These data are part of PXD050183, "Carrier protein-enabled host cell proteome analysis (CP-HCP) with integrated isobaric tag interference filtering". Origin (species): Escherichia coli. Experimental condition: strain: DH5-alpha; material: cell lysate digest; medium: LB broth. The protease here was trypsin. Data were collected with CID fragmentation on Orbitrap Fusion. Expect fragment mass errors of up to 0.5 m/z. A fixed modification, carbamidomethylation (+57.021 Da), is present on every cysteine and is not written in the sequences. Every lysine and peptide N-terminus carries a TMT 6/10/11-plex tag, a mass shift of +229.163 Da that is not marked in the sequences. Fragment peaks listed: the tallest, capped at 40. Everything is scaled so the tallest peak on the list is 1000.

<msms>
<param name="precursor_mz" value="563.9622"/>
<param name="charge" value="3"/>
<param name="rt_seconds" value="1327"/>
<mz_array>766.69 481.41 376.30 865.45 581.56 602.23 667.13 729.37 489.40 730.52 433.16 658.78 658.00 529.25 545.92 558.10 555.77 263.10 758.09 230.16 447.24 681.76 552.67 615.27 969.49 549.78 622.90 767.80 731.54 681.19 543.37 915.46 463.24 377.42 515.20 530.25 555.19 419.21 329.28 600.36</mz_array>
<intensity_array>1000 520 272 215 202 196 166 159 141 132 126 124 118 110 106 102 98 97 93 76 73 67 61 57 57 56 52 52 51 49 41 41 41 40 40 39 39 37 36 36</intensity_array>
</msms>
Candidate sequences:
  VAEAEMATMEK and a sodium ion in place of a proton (+21.982 Da), position not fixed by the fragments - 90%
Source protein: Leucine--tRNA ligase (leuS, Q8XBN8); Species: Escherichia coli
Identified fragments:
376.30	y1
481.41	y6(2+)
545.92	y7(2+)
581.56	y8(2+)
681.19	y10(2+)
329.28	b1
529.25	b3
600.36	b4
729.37	b5
658.00	b10(2+)
558.10	precursor-18(3+)
377.42	y1 13C
530.25	b3 13C